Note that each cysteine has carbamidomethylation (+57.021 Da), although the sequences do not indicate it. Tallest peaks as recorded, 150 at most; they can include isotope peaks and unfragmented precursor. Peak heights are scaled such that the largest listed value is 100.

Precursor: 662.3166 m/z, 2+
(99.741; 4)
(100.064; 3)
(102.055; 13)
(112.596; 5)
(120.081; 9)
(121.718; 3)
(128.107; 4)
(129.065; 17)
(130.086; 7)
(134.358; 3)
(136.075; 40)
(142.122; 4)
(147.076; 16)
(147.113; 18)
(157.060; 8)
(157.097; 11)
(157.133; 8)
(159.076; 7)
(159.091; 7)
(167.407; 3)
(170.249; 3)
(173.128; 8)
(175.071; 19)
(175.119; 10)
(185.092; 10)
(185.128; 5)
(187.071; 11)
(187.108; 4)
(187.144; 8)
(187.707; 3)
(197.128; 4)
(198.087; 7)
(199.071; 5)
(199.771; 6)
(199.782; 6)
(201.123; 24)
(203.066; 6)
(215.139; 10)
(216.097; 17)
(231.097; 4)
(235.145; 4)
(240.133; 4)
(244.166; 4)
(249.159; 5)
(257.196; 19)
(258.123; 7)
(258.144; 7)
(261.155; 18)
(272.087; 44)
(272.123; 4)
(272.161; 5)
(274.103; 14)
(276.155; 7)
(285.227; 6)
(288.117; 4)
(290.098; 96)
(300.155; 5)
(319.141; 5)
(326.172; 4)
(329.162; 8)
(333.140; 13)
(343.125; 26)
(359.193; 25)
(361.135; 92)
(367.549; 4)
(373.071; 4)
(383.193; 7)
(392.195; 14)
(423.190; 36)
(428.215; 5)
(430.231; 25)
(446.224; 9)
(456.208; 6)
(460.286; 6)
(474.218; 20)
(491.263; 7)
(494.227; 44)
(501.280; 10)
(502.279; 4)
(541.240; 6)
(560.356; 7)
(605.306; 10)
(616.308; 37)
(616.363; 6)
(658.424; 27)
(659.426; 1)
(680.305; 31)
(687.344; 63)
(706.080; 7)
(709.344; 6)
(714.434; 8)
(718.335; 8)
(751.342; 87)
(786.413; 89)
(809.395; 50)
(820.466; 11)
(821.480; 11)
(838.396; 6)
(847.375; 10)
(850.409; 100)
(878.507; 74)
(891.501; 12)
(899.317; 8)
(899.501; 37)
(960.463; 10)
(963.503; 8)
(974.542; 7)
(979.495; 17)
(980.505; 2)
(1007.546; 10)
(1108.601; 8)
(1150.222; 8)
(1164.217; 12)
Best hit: SSDAIVAWAM(+15.99)EK
Chance of being right: 0.99
Calculated monoisotopic mass: 1322.6177 Da
Explained intensity: 57%
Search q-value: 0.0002
Precursor neutral mass: 1322.619 Da
Order taken from the database: none
What each peak is: 102.055 -> E immonium, 130.086 -> y(1)-NH3, 147.076 -> a(2), 147.113 -> y(1), 157.060 -> b(2)-H2O, 159.091 -> W immonium, 175.071 -> b(2), 258.144 -> y(2)-H2O, 272.087 -> b(3)-H2O, 274.103 -> internal-SDA, 276.155 -> y(2), 290.098 -> b(3), 300.155 -> internal-DAI, 329.162 -> internal-AWA, 333.140 -> a(4), 343.125 -> b(4)-H2O, 359.193 -> y(3)-CH4SO, 361.135 -> b(4), 423.190 -> y(3), 430.231 -> y(4)-CH4SO, 446.224 -> a(5), 456.208 -> b(5)-H2O, 474.218 -> b(5), 494.227 -> y(4), 616.308 -> y(5)-CH4SO, 680.305 -> y(5), 687.344 -> y(6)-CH4SO, 751.342 -> y(6), 786.413 -> y(7)-CH4SO, 850.409 -> y(7), 899.501 -> y(8)-CH4SO, 963.503 -> y(8)
Probable co-eluting peptide: ITTEGYVVTLAR/2 at m/z 661.87, with 175.119 -> y(1), 215.139 -> b(2), 460.286 -> y(4), 658.424 -> y(6), 878.507 -> y(8), 1007.546 -> y(9), 1108.601 -> y(10)

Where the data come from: The specimen is from Schistosoma mansoni. Recorded for this sample: material: esophageal fragment of adult worm; time: adult, 45 days after mouse infection. Proteins were digested with trypsin. Data were collected on Q Exactive HF.